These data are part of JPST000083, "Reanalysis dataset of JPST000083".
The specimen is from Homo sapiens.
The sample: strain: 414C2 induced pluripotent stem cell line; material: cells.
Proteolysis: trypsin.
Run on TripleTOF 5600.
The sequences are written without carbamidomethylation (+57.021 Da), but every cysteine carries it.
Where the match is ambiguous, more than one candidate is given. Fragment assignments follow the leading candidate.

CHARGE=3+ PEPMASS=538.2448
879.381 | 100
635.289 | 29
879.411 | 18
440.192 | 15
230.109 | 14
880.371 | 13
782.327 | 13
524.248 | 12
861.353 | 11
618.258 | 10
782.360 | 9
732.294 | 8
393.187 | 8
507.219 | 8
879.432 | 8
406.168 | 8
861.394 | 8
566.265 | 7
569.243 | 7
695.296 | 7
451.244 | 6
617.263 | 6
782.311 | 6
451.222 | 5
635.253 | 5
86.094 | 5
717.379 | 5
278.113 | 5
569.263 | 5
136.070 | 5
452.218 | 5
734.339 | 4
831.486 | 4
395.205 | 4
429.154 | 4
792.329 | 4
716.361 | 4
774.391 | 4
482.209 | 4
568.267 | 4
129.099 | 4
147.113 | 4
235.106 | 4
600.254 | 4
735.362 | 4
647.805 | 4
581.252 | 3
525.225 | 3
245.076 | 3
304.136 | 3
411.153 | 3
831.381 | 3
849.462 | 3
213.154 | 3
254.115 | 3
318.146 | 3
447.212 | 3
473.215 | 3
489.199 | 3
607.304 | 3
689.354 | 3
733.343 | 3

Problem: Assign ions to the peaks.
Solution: 451.222: y3 +FER; 566.265: y4 +D; 695.296: y5 +E; 782.327: y6 +S; 879.381: y7 +P; 440.192: y7^2+; 230.109: b2 +TQ; 507.219: b4 +YN; 635.289: b5 +Q; 734.339: b6 +V; 831.381: b7 +P; 861.353: y7-H2O; 489.199: b4-H2O; 617.263: b5-H2O; 618.258: b5-NH3; 245.076: internal-ED; 278.113: internal-YN; 406.168: internal-QYN

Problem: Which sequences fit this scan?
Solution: {"TQYNQVPSEDFER": "99%"}

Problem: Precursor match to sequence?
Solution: The m/z calculates to 538.2461, so the error is -2.4 ppm.

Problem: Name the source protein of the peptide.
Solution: Coxsackievirus and adenovirus receptor (CXADR, P78310), residues 316 to 328.

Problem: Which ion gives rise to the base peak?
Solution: m/z 879.381 is assigned as y7, that is, the last 7 residues (PSEDFER), charge 1+.